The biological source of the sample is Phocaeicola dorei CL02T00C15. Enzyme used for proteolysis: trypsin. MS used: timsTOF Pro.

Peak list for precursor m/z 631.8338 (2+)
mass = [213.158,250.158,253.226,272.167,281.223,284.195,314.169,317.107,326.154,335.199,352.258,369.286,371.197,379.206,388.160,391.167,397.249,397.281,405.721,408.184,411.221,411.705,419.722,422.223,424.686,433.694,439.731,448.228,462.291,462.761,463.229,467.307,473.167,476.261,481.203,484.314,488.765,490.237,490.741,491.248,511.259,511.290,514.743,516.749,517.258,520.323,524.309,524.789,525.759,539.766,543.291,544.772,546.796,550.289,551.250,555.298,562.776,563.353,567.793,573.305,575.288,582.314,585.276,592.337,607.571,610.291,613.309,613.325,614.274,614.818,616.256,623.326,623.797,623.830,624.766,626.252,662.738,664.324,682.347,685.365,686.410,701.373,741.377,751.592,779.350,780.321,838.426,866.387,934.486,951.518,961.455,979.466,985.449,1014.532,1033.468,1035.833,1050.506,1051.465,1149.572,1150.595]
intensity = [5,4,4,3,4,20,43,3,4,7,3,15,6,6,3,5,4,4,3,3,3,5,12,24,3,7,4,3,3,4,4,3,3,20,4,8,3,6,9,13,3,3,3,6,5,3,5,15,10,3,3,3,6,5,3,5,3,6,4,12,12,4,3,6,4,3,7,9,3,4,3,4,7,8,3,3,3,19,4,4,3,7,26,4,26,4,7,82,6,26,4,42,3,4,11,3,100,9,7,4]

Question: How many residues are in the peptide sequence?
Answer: 12 residues in total.

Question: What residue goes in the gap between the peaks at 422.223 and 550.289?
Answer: Here the gap is 128.066, a match for glutamine (Q) with its residue mass of 128.059.

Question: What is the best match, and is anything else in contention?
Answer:
#1 IVALSDNQSSTK (near certain)

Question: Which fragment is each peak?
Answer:
1050.506 y10
866.387 y8
979.466 y9
779.350 y7
422.223 y4
284.195 b3
664.324 y6
369.286 a4
575.288 y11 2+
1033.468 y10-NH3
525.759 y10 2+
484.314 b5
433.694 y8 2+
1149.572 y11
335.199 y3
490.237 y9 2+
516.749 y10-H2O 2+
213.158 b2
550.289 y5
961.455 y9-H2O
623.326 parent-NH3 2+
397.281 b4
317.107 internal SDN
424.686 y8-H2O 2+